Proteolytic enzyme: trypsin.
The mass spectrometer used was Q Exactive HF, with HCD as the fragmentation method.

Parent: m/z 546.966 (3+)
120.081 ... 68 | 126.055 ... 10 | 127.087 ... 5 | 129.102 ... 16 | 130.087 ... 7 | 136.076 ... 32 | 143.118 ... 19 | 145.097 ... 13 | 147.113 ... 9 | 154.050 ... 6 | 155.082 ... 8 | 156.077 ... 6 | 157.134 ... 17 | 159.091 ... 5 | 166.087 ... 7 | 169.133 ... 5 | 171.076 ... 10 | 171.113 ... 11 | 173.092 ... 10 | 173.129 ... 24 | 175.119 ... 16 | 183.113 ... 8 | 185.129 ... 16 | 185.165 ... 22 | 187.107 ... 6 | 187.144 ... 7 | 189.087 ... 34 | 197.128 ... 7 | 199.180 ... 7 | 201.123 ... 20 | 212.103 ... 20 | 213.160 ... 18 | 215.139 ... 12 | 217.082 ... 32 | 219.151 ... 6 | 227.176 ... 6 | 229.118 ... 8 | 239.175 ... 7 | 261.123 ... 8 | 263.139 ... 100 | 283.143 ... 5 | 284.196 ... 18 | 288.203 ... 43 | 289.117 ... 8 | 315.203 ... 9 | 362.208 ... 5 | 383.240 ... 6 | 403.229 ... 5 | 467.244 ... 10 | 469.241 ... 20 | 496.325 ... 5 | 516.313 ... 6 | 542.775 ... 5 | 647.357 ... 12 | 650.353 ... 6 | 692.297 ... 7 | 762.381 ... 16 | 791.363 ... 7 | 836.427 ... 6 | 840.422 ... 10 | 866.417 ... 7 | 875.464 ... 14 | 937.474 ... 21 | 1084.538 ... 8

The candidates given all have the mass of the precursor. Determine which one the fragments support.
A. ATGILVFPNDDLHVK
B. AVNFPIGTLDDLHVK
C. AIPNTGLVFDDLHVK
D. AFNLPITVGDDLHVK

It's A: ATGILVFPNDDLHVK. Counting the matched b and y ions gives 9 for A, 4 for B, 4 for C and 3 for D.

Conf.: 99%
Fragment ions: 120.08 -> Imm-F; 129.10 -> y1-H2O; 130.09 -> y1-NH3; 145.10 -> a2; 147.11 -> y1; 155.08 -> b2-H2O; 173.09 -> b2; 212.10 -> b3-H2O; 284.20 -> internal GIL; 383.24 -> y3; 469.24 -> y8²⁺; 496.33 -> y4; 542.78 -> y9²⁺; 692.30 -> internal PNDDLH; 840.42 -> y7; 937.47 -> y8; 1084.54 -> y9